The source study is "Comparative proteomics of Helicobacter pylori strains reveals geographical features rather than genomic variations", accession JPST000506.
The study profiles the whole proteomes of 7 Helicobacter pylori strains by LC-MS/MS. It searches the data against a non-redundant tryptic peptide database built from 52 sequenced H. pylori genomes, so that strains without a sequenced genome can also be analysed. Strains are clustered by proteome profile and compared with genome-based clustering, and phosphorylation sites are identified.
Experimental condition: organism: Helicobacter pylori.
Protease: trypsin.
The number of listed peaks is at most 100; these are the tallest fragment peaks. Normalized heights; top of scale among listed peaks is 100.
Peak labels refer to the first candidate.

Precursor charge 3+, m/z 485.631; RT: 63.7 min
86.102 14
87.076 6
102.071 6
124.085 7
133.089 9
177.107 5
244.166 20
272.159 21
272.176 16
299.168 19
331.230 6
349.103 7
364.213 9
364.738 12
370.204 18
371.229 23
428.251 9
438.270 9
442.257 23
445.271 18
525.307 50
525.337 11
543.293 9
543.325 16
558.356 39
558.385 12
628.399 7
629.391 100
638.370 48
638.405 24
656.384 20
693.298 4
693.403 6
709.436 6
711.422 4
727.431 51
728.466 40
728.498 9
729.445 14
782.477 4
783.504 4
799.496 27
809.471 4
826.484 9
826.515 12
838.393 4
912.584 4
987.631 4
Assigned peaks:
mz,ion
244.166,a2
272.159,b2
299.168,internal ALN
331.230,y3
364.738,y7^2
370.204,internal ALNA
371.229,b3
428.251,y4-NH3
442.257,b4
445.271,y4
525.307,b5-H2O
558.356,y5
628.399,a6
629.391,y6
656.384,b6
709.436,b7-H2O
711.422,y7-NH3
727.431,b7
728.466,y7
782.477,y8-NH3
799.496,y8
826.515,b8
912.584,y9
Peptide: [+57.0215]-TLVATLAVALNALK
Posterior probability: 0.70
Precursor neutral mass: 1453.871 Da